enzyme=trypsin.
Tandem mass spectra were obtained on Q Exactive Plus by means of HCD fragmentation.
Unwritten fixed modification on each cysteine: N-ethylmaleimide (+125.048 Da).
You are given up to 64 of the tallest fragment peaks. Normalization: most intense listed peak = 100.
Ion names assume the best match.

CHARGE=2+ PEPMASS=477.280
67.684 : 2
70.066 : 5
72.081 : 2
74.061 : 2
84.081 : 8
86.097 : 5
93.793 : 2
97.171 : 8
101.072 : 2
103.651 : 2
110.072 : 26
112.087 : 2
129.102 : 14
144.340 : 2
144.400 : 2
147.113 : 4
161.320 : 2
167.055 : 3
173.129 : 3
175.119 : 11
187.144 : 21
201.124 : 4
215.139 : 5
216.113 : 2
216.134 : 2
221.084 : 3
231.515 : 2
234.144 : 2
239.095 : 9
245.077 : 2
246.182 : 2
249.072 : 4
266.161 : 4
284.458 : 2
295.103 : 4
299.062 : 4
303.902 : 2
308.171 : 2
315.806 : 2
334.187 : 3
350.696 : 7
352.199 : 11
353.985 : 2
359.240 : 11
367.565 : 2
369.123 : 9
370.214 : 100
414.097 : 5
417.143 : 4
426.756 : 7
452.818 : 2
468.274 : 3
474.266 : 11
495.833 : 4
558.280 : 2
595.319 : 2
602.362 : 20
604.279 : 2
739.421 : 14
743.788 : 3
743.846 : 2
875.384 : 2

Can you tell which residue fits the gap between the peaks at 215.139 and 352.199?
gap=137.060; residue=histidine (H); residue mass=137.059

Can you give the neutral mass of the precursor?
952.545 Da, found by subtracting 1.00728 from the m/z and multiplying the difference by 2.

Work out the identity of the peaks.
[(175.12, "y1"), (359.24, "y3"), (474.27, "y4"), (602.36, "y5"), (739.42, "y6"), (370.21, "y6++"), (426.76, "y7++"), (215.14, "b2"), (352.20, "b3"), (595.32, "b5"), (334.19, "b3-H2O"), (74.06, "a1"), (187.14, "a2"), (468.27, "p-H2O++"), (266.16, "int. HK"), (84.08, "Imm-K-NH3"), (86.10, "Imm-L/I"), (110.07, "Imm-H"), (112.09, "Imm-R-NH3")]

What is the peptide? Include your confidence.
TLHKDIAR
Assignment confidence: secure